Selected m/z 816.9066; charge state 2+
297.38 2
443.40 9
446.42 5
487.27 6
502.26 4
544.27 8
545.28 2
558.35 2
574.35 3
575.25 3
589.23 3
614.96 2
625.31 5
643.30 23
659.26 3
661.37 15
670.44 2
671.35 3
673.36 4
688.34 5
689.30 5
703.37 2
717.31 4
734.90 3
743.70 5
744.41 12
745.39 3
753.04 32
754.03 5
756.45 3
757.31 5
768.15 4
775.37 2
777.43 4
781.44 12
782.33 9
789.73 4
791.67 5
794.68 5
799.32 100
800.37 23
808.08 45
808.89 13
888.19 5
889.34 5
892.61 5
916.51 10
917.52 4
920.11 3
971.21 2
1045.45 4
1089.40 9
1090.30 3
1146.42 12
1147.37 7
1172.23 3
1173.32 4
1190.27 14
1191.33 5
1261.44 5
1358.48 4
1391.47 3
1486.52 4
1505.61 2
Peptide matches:
  KNEDTETAAETPAKK | 99%
Mods: none | Molecular formula: C67H113N19O28 | Theoretical neutral mass: 1631.8002 Da | Precursor error: -1.0 ppm | Share of listed intensity explained: 40% | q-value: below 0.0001 | Source protein: La protein (BEMITA_LOCUS8492, A0A9P0F5E0) | Species: Bemisia tabaci
Fragment matches:
297.38 2 ?
443.40 9 y4
446.42 5 ?
487.27 6 b4
502.26 4 ?
544.27 8 y5
545.28 2 y5+i
558.35 2 ?
574.35 3 ?
575.25 3 ?
589.23 3 ?
614.96 2 ?
625.31 5 ?
643.30 23 ?
659.26 3 ?
661.37 15 ?
670.44 2 ?
671.35 3 ?
673.36 4 y6
688.34 5 ?
689.30 5 a6
703.37 2 ?
717.31 4 b6
734.90 3 ?
743.70 5 ?
744.41 12 y7
745.39 3 y7+i
753.04 32 y14²⁺
754.03 5 ?
756.45 3 ?
757.31 5 ?
768.15 4 ?
775.37 2 ?
777.43 4 ?
781.44 12 ?
782.33 9 ?
789.73 4 ?
791.67 5 ?
794.68 5 ?
799.32 100 ?
800.37 23 ?
808.08 45 p-H2O²⁺
808.89 13 ?
888.19 5 ?
889.34 5 b8
892.61 5 ?
916.51 10 y9
917.52 4 y9+i
920.11 3 ?
971.21 2 ?
1045.45 4 y10
1089.40 9 b10
1090.30 3 b10+i
1146.42 12 y11
1147.37 7 y11+i
1172.23 3 ?
1173.32 4 b11-NH3
1190.27 14 b11
1191.33 5 b11+i
1261.44 5 ?
1358.48 4 b13
1391.47 3 ?
1486.52 4 ?
1505.61 2 ?

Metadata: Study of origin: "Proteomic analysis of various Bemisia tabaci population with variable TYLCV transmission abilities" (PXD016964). The sample material stems from Bemisia tabaci. Proteins were cut into peptides with trypsin. Tandem mass spectra were obtained on LTQ Orbitrap Velos. MS2 resolution: low (0.5 m/z tolerance).